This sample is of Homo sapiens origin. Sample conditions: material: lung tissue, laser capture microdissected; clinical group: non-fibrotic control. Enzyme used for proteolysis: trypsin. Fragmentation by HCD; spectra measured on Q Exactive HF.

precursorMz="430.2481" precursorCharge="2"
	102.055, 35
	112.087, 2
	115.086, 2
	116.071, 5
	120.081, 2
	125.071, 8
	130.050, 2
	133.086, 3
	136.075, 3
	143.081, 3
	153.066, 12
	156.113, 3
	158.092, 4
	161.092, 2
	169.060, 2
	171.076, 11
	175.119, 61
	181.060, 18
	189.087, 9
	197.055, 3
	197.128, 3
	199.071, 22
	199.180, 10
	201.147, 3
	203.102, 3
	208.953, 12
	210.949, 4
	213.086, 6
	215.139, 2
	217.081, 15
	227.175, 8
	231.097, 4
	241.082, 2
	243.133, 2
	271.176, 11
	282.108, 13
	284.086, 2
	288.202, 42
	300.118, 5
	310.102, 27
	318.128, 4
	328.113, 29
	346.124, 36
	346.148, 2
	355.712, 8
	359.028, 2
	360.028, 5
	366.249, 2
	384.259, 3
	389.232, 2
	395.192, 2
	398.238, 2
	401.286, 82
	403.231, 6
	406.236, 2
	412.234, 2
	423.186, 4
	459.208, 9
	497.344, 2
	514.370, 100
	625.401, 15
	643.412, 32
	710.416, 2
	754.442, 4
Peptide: TDEILIR (confidence 99%)
Elemental formula: C37H66N10O13 | Monoisotopic mass: 858.4811 Da | Mass error: +0.7 ppm | Share of listed intensity explained: 72% | Bond coverage: 5 of 6 | From protein: Glutaryl-CoA dehydrogenase, mitochondrial (GCDH, Q92947) | Neutral mass: 858.482 Da | Residues whose order the peaks leave open: T1-D2
Peak assignments: 175.119 is y1; 288.202 is y2; 401.286 is y3; 514.370 is y4; 643.412 is y5; 217.081 is b2; 346.124 is b3; 459.208 is b4; 158.092 is y1-NH3; 271.176 is y2-NH3; 384.259 is y3-NH3; 497.344 is y4-NH3; 625.401 is y5-H2O; 199.071 is b2-H2O; 328.113 is b3-H2O; 189.087 is a2; 318.128 is a3; 199.180 is int IL-CO; 215.139 is int EI-CO; 227.175 is int IL; 243.133 is int EI; 102.055 is Imm-E; 112.087 is Imm-R-NH3